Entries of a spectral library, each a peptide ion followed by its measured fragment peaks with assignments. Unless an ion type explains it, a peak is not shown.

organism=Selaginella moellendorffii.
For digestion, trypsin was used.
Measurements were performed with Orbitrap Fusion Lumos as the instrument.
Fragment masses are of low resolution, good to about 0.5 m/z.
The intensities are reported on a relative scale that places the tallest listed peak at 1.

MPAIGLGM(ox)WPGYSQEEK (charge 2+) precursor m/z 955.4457
[
620.52,0.129 = y5
787.62,0.103 = b8
840.62,0.098 = y7
937.66,1.000 = y8
938.73,0.236 = y8 M+1
973.76,0.180 = b9
1123.71,0.303 = y9
1124.76,0.106 = y9 M+1
1270.88,0.233 = y10
1271.95,0.111 = y10 M+1
1290.92,0.098 = b12
1327.90,0.354 = y11
1328.89,0.129 = y11 M+1
1440.94,0.094 = y12
1497.94,0.406 = y13
1498.97,0.156 = y13 M+1
]
Confidence: 0.99

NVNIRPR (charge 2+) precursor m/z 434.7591
[
186.20,0.048 = a2
272.27,0.048 = y2
300.17,0.061 = a3
328.26,1.000 = b3
423.14,0.140 = b4-H2O
425.66,0.374 = p-H2O^2
428.19,0.187 = y3
429.15,0.067 = y3 M+1
541.49,0.039 = y4
597.47,0.044 = b5
655.46,0.468 = y5
656.45,0.048 = y5 M+1
694.57,0.035 = b6
]
Confidence: 0.95

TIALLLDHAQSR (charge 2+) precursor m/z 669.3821
[
286.33,0.135 = b3
461.34,0.231 = y4
470.50,0.183 = y8^2
494.52,0.259 = b5-H2O
512.47,0.167 = b5
527.05,0.309 = y9^2
562.63,0.827 = y10^2
598.52,0.654 = y5
599.43,0.168 = y5 M+1
607.66,0.158 = b6-H2O
660.73,1.000 = p-H2O^2
713.48,0.813 = y6
714.53,0.183 = y6 M+1
826.59,0.957 = y7
827.63,0.290 = y7 M+1
877.76,0.162 = b8
939.73,0.547 = y8
940.78,0.207 = y8 M+1
948.85,0.159 = b9
1052.87,0.152 = y9
1123.82,0.275 = y10
1124.86,0.162 = y10 M+1
]
Confidence: 0.99